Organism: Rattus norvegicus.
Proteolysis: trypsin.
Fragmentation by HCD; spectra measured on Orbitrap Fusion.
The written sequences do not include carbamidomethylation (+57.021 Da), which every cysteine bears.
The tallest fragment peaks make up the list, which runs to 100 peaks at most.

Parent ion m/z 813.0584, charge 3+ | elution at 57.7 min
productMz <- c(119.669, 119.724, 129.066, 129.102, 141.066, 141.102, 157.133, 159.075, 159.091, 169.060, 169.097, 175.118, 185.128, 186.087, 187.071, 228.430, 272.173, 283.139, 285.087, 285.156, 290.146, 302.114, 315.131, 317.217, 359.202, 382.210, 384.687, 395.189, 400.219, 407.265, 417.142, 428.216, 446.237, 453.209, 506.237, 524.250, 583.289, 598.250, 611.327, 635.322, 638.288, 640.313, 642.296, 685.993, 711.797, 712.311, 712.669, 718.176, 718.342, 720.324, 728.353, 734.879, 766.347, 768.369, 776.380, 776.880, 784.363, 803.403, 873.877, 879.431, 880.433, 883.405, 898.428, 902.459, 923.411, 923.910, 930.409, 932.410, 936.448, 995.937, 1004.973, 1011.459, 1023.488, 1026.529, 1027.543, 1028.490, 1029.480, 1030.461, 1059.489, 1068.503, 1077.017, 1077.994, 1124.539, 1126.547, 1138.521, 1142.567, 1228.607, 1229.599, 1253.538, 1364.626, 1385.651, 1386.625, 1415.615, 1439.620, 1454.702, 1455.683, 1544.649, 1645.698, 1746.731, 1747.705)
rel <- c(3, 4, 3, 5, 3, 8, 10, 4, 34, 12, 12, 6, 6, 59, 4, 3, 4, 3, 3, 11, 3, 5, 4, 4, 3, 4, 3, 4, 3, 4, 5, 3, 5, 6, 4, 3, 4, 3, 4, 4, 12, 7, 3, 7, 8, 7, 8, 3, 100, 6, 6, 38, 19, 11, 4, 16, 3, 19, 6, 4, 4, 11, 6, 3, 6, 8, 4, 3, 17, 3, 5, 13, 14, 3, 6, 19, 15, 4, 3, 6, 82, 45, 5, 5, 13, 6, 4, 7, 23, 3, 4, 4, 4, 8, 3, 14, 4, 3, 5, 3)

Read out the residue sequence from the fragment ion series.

Charge 3+ and m/z 813.0584 put the neutral mass of the precursor at 2436.153 Da.

y series, reading in from the C-terminus, initial value water plus a proton (19.018):
y1 175.118: +156.100 = R
y2 272.173: +97.055 = P
y3 359.202: +87.029 = S
y4 446.237: +87.035 = S
y5 583.289: +137.052 = H
y6 640.313: +57.024 = G
y7 768.369: +128.056 = Q
y8 883.405: +115.036 = D
y9 1011.459: +128.054 = Q
y10 1124.539: +113.080 = L/I
y12 1415.615: +291.076 = a gap that may be C(+57.02) + M (this step gives no order)
y13 1544.649: +129.034 = E
y14 1645.698: +101.049 = T
y15 1746.731: +101.033 = T
From the final y ion to the full peptide (MH+): 690.43 = an unassigned stretch

b ladder, starting at 1.007 for a proton, read from the N-terminus:
b2 186.087: +185.080 = a gap that may be A + N, or G + Q (this step gives no order)
b3 285.156: +99.069 = V
b4 382.210: +97.054 = P

The complement of y 1746.731 lies 309.23 from b 382.210: an unassigned stretch

These steps get as far as (185.080 Da)VP(309.23 Da)TTE(291.076 Da)LQDQGHSSPR, leaving the gaps open. L stands for leucine or isoleucine, which have the same mass.

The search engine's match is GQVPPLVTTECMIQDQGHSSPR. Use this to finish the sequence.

Gap 185.080 -> GQ (185.080)
Gap 309.23 -> PLV (309.205)
Gap 291.076 -> C(cam)M (291.071)
Calculated mass 2436.153 Da; observed 2436.153 Da.

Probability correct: 99%
Annotation: 169.060: b2-NH3, 175.118: y1, 186.087: b2, 272.173: y2, 285.156: b3, 359.202: y3, 382.210: b4, 384.687: y7++, 407.265: internal-VPPL, 446.237: y4, 506.237: y9++, 583.289: y5, 640.313: y6, 718.342: y19+++, 768.369: y7, 873.877: y15++, 883.405: y8, 923.411: y16++, 923.910: y16++ isotope, 1011.459: y9, 1028.490: y18++, 1068.503: y19-NH3++, 1077.017: y19++, 1124.539: y10, 1126.547: y20++, 1415.615: y12, 1544.649: y13, 1645.698: y14, 1746.731: y15